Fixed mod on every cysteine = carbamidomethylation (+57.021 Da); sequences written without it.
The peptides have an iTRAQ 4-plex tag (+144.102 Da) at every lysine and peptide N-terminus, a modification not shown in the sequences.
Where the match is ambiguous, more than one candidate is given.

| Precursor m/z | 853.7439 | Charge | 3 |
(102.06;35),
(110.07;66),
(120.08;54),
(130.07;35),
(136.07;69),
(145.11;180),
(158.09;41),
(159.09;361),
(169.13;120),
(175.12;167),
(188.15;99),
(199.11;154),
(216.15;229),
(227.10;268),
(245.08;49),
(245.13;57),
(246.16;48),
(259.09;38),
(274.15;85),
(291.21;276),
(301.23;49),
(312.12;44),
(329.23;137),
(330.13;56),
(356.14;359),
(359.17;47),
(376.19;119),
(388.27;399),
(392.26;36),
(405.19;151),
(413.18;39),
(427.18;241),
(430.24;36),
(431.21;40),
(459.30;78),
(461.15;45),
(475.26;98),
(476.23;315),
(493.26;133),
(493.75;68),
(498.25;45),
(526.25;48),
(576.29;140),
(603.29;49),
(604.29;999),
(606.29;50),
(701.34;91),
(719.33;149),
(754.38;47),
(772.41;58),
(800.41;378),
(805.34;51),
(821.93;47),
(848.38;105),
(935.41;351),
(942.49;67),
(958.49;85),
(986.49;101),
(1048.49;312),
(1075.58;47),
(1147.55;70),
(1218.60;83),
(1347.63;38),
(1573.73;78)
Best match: EMAQPVWPEEAVLSEDEVGGSR
ID confidence: almost certain, 99%
Calculated monoisotopic mass: 2558.2081 Da; Precursor mass error: +0.7 ppm; Share of listed intensity explained: 72%; Backbone bonds with an ion: 17 of 21; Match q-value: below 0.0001; Residues whose order the peaks leave open: P8-E9, D16-E17, G19-S21
Assignments: 175.12 (y1), 376.19 (y4), 475.26 (y5), 719.33 (y7), 848.38 (y8), 935.41 (y9), 1048.49 (y10), 1147.55 (y11), 1218.60 (y12), 1347.63 (y13), 1573.73 (y15), 274.15 (b1), 405.19 (b2), 476.23 (b3), 604.29 (b4), 701.34 (b5), 800.41 (b6), 986.49 (b7), 158.09 (y1-NH3), 245.13 (y2-NH3), 359.17 (y4-NH3), 246.16 (a1), 576.29 (a4), 772.41 (a6), 958.49 (a7), 199.11 (int PE-CO), 227.10 (int PE), 245.08 (int ED), 259.09 (int EE), 312.12 (int EEA-H2O), 330.13 (int EEA), 356.14 (int PEE), 413.18 (int WPE), 427.18 (int PEEA), 461.15 (int SEDE), 526.25 (int PEEAV), 102.06 (imm. E), 159.09 (imm. W), 145.11 (cleaved tag)

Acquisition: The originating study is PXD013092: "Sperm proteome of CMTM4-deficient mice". Sampled organism(s): Mus musculus. Sample details: material: sperm; itraq mix: Cmtm4 knockout and wild type. Proteolysis: trypsin. Instrument for these spectra: Q Exactive.